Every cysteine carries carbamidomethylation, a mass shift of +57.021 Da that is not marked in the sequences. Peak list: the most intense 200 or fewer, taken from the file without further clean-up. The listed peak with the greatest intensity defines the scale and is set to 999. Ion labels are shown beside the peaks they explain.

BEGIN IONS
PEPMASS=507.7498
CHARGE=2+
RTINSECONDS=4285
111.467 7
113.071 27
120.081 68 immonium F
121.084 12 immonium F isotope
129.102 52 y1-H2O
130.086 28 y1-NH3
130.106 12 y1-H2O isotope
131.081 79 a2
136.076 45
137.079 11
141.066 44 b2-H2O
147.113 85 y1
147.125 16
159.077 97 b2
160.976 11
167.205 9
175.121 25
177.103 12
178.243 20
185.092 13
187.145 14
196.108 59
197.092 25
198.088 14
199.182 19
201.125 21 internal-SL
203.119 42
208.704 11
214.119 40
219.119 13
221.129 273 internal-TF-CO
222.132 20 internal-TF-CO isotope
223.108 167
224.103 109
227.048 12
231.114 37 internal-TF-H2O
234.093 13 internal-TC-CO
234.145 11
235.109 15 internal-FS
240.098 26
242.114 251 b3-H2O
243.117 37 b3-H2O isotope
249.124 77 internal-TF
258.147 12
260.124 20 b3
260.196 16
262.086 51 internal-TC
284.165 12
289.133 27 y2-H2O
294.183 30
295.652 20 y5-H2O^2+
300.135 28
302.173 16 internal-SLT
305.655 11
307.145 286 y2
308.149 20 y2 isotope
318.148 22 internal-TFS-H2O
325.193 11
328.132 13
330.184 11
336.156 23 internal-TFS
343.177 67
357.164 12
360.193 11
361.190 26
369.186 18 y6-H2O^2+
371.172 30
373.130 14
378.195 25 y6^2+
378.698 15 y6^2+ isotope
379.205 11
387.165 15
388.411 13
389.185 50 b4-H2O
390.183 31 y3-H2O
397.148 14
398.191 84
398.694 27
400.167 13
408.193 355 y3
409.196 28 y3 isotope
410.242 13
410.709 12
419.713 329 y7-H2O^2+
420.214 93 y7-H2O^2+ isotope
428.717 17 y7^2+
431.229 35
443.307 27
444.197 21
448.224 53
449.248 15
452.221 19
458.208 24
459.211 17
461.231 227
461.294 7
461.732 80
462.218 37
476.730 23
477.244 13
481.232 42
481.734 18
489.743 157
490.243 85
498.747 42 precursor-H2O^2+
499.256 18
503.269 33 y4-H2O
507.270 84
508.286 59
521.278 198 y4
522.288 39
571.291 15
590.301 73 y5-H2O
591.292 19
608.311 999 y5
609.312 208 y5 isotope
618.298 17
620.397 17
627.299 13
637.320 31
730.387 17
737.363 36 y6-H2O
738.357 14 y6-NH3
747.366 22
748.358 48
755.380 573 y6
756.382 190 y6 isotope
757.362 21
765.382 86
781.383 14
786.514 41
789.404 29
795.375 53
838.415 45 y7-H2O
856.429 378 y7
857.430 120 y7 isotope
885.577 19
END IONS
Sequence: GTTFSLTCK
Match confidence: 99%
Mass error: -0.1 ppm | Intensity explained: 66% | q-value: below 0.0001 | Source protein: Basement membrane proteoglycan (unc-52, Q06561) | Position in protein: 286-294 | Organism: Caenorhabditis elegans | Observed mass: 1013.485 Da

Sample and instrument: Sample: Caenorhabditis elegans. Sample details: material: whole body; genotype: wild type; treatment: Pseudomonas lurida MYb11; time: 12 h post L4 (young adult); medium: peptone-free medium plates. Protein cleavage by trypsin. Spectra from Orbitrap Fusion Lumos, fragmentation method HCD.